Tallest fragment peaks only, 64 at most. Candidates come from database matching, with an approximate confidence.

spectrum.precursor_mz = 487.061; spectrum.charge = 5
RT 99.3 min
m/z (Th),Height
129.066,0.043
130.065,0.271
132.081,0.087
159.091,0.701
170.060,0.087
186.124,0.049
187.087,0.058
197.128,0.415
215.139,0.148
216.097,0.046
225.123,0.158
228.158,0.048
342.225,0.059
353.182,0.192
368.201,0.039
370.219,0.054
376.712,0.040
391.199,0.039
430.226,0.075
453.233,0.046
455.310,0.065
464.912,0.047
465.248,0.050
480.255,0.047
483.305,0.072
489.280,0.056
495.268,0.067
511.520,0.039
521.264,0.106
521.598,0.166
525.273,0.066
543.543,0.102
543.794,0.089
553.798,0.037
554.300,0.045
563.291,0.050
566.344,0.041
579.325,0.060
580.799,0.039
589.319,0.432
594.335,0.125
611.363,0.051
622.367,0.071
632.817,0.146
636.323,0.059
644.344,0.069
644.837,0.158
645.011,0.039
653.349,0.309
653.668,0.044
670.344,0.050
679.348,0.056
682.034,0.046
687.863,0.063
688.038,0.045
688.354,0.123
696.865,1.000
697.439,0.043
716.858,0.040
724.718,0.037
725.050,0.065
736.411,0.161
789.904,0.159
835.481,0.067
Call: ELQLRNVWSQAERELFREK, very likely
Mods: none
Chemical formula: C107H171N33O32
Cleavages seen: 7 of 18
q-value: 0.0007
From protein: Uncharacterized protein LOC113495989 isoform X1 (LOC113495989, A0A7E5VRB3)
Location: 461-479
Taxon: Trichoplusia ni
Observed mass: 2430.269 Da
Residues the ladder does not order: E1-V7, R13-L15, F16-K19
Annotated peaks: 159.091 [W immonium]; 215.139 [a2]; 216.097 [SQ internal]; 225.123 [b2-H2O]; 353.182 [b3-H2O]; 370.219 [RNV internal]; 464.912 [y11+++]; 465.248 [y11+++ isotope]; 483.305 [LRNV internal]; 489.280 [y7++]; 553.798 [y8++]; 554.300 [y8++ isotope]; 579.325 [y4]; 589.319 [y9++]; 622.367 [b5-H2O]; 644.344 [y10-H2O++]; 644.837 [y10-NH3++]; 653.349 [y10++]; 687.863 [y11-H2O++]; 688.354 [y11-NH3++]; 696.865 [y11++]; 736.411 [b6-H2O]; 789.904 [y12++]; 835.481 [b7-H2O]

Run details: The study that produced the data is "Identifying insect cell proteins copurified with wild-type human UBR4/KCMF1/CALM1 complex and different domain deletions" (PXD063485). Material from Trichoplusia ni was analysed. The peptides result from digestion with trypsin. Spectra were recorded on Orbitrap Exploris 480 using HCD fragmentation.